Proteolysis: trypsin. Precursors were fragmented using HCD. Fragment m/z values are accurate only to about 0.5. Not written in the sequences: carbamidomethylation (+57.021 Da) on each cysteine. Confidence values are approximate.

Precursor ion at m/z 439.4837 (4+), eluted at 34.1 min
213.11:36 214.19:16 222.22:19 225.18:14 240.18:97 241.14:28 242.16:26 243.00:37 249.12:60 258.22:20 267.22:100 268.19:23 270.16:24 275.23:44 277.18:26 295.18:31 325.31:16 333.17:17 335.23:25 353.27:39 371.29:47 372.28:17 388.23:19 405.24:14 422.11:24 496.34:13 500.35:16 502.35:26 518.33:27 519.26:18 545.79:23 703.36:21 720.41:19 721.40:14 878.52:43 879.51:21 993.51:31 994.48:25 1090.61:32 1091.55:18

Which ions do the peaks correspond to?
267.22 a2, 371.29 y3-NH3, 275.23 y2, 878.52 y7, 1090.61 y9, 993.51 y8, 295.18 b2, 518.33 b9++, 502.35 y4, 994.48 y8 isotope, 545.79 y9++, 879.51 y7 isotope, 703.36 y5-NH3, 258.22 y2-NH3, 388.23 y3, 720.41 y5, 1091.55 y9 isotope, 372.28 y3-NH3 isotope, 333.17 b5++

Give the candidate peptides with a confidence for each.
FFEKLPDGTW(diox)NLKK (0.90)